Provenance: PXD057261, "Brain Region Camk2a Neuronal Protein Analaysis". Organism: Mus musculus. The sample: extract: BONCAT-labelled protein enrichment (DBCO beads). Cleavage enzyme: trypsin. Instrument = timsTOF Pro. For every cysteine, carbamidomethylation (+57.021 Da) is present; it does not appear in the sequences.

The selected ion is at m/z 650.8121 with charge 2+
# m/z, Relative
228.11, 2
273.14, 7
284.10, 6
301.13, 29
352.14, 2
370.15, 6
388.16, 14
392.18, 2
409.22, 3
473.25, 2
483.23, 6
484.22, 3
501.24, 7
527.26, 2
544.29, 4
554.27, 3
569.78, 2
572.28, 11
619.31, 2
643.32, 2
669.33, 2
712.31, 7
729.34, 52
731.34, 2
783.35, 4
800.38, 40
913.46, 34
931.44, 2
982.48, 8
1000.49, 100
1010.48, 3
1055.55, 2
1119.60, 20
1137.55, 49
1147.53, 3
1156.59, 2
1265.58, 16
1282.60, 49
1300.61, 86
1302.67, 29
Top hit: YHSLAPMYYR (confidence 99%)
Elemental formula: C61H85N15O15S; Matched intensity: 77%; Bond coverage: 6 of 9; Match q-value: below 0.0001; Observed mass: 1299.610 Da; Order taken from the database: P6-M7, Y8-R10
Fragment matches:
a2: 273.14
b2: 301.13
b3-H2O: 370.15
b3: 388.16
y6-NH3 2+: 392.18
internal HSLA: 409.22
a4: 473.25
b4-H2O: 483.23
y3-NH3: 484.22
b4: 501.24
a5: 544.29
b5-H2O: 554.27
b5: 572.28
y5-NH3: 712.31
y5: 729.34
y6-NH3: 783.35
b7: 800.38
y7: 913.46
y8-H2O: 982.48
y8: 1000.49
y9: 1137.55
p: 1300.61